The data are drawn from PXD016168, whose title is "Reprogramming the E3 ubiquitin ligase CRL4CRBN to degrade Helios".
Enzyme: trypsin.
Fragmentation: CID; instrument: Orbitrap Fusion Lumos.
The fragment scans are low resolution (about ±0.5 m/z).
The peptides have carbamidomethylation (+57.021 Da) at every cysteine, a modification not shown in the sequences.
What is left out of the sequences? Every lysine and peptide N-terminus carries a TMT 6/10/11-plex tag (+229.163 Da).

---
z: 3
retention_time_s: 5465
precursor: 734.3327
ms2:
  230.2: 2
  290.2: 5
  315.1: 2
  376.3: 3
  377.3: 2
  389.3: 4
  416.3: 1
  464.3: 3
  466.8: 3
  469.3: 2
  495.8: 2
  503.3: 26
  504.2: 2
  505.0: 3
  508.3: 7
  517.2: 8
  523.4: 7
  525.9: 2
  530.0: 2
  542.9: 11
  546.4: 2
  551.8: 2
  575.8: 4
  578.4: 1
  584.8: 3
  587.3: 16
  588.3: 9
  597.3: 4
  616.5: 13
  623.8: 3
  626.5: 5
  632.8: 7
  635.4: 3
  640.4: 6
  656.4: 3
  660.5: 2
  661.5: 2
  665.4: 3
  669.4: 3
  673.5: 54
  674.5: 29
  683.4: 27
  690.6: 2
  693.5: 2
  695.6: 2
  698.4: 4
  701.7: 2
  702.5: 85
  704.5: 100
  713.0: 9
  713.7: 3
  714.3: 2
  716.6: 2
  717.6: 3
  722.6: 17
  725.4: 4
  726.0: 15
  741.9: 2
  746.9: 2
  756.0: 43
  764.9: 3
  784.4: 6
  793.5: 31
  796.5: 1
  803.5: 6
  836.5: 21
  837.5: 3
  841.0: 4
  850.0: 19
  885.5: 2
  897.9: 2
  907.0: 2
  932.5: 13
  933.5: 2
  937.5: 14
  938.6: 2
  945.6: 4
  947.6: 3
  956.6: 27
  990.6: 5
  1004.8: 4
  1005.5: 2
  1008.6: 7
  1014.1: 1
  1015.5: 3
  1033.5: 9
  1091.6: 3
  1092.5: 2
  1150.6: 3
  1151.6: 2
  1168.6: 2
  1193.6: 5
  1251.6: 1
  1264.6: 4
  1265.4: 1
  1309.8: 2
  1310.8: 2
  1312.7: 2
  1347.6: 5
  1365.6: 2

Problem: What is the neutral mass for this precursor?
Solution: With 1.00728 as the proton mass, (m/z − 1.00728) × 3 = 2199.976 Da.

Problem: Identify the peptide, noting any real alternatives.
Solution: CSYYETCATYGLNVDR (almost certain, 99%)

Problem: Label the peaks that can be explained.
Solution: 290.2 [y2]; 389.3 [y3]; 503.3 [y4]; 504.2 [y4 M+1]; 505.0 [y9++]; 584.8 [y10++]; 616.5 [y5]; 632.8 [b8++]; 635.4 [y11++]; 640.4 [b3]; 656.4 [y6-NH3]; 673.5 [y6]; 674.5 [y6 M+1]; 683.4 [b9++]; 756.0 [b10-H2O++]; 764.9 [b10++]; 784.4 [b11-H2O++]; 793.5 [b11++]; 803.5 [b4]; 836.5 [y7]; 837.5 [y7 M+1]; 841.0 [b12-H2O++]; 850.0 [b12++]; 932.5 [b5]; 933.5 [b5 M+1]; 937.5 [y8]; 938.6 [y8 M+1]; 956.6 [b14++]; 990.6 [y9-H2O]; 1008.6 [y9]; 1033.5 [b6]; 1150.6 [y10-H2O]; 1151.6 [y10-H2O M+1]; 1168.6 [y10]; 1193.6 [b7]; 1264.6 [b8]; 1265.4 [b8 M+1]; 1347.6 [b9-H2O]; 1365.6 [b9]

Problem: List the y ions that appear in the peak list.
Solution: y2, y3, y4, y5, y6, y7, y8, y9, y10 and y11.

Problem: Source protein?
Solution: Arf-GAP with GTPase, ANK repeat and PH domain-containing protein 2 (AGAP2, Q99490), residues 542 to 557.

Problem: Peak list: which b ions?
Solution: b3, b4, b5, b6, b7, b8, b9, b10, b11, b12 and b14.